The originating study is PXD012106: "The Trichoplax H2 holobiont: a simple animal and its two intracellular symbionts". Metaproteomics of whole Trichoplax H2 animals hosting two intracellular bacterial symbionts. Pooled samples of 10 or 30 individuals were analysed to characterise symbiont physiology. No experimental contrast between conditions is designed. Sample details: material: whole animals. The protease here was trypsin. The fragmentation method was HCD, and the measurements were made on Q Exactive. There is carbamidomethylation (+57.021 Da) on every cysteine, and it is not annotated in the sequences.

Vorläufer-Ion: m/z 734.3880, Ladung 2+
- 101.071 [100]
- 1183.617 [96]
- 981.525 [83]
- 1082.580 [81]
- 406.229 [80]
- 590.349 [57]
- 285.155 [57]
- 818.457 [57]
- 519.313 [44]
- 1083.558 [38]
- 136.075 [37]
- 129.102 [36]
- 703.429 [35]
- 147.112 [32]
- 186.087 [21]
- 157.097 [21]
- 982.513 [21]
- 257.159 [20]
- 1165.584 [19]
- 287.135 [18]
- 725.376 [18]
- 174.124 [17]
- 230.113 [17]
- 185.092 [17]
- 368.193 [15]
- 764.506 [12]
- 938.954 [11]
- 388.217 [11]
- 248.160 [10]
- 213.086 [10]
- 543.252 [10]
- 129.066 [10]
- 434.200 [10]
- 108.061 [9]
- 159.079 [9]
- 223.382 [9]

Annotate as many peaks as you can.
- 101.07: immonium Q
- 1183.62: y11
- 981.53: y9
- 1082.58: y10
- 406.23: y4
- 590.35: y6
- 285.16: b3
- 818.46: y8
- 519.31: y5
- 136.08: immonium Y
- 129.10: a2
- 703.43: y7
- 147.11: y1
- 186.09: int GQ
- 157.10: b2
- 257.16: a3
- 287.14: int GQT
- 725.38: precursor-H2O 2+
- 230.11: int QT
- 368.19: b4-H2O
- 388.22: y4-H2O
- 248.16: y2

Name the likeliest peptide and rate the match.
VGQTTYDIALGTTK
Confidence in the match: 0.99

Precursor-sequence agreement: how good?
By calculation the m/z is 734.3881, which means an error of -0.2 ppm.

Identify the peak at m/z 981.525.
It is y9 at m/z 981.525: the last 9 residues (YDIALGTTK), charge 1+.

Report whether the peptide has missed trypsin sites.
No, none.